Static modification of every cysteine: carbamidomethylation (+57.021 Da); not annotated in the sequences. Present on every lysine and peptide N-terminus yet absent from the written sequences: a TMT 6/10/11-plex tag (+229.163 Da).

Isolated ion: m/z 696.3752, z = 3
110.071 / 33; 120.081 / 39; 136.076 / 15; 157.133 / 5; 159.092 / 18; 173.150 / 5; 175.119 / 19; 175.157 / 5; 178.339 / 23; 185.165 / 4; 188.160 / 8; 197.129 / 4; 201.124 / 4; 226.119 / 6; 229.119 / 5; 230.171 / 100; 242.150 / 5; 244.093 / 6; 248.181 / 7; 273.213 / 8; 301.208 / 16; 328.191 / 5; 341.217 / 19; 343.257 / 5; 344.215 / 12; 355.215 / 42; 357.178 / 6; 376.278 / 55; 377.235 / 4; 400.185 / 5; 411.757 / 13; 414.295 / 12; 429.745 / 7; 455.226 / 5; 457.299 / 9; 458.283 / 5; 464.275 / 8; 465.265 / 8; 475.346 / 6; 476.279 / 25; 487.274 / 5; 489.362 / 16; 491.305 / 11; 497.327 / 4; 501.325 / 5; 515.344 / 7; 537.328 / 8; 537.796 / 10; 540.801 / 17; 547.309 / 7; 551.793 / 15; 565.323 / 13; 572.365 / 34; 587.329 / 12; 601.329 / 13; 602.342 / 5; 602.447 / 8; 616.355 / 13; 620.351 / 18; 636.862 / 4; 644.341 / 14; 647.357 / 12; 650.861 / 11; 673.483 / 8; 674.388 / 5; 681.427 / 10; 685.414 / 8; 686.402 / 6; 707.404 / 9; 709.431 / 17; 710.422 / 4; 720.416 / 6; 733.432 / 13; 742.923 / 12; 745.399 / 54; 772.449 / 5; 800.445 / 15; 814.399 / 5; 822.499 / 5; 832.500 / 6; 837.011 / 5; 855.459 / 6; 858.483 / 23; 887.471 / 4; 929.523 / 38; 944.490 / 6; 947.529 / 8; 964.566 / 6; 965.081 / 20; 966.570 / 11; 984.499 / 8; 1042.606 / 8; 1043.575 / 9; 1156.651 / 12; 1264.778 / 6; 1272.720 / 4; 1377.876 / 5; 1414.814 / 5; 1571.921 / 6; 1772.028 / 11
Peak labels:
  175.119 y1 +R
  855.459 y6
  984.499 y7 +E
  644.341 y9^2+ +FR
  344.215 b1 +N
  457.299 b2 +I
  685.414 b4 +LD
  800.445 b5 +D
  772.449 a5
  120.081 Imm-F
  136.076 Imm-Y
  159.092 Imm-W
  230.171 whole tag
Best hit: NILDDFREAYFWLR
ID confidence: 0.90
Modifications: only the fixed ones
Monoisotopic mass: 2086.0839 Da
Intensity explained: 22%
Cleavages seen: 7 of 13
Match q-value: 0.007
Measured neutral mass: 2086.104 Da
Residues the ladder does not order: L3-D4, F6-R7, A9-L13
Looks chimeric with: SLADELALVDVLEDK [z=3] - y1 376.278, y2 491.305, b3 501.325, b4 616.355, y3 620.351, y4 733.432, b5 745.399, y5 832.500, b6 858.483, b7 929.523, y6 947.529, b8 1042.606

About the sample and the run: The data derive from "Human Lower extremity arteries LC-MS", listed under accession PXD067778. Derived from Homo sapiens. Sample details: material: lower extremity artery. Digestion enzyme: trypsin. Fragmentation by HCD; spectra measured on TripleTOF 5600.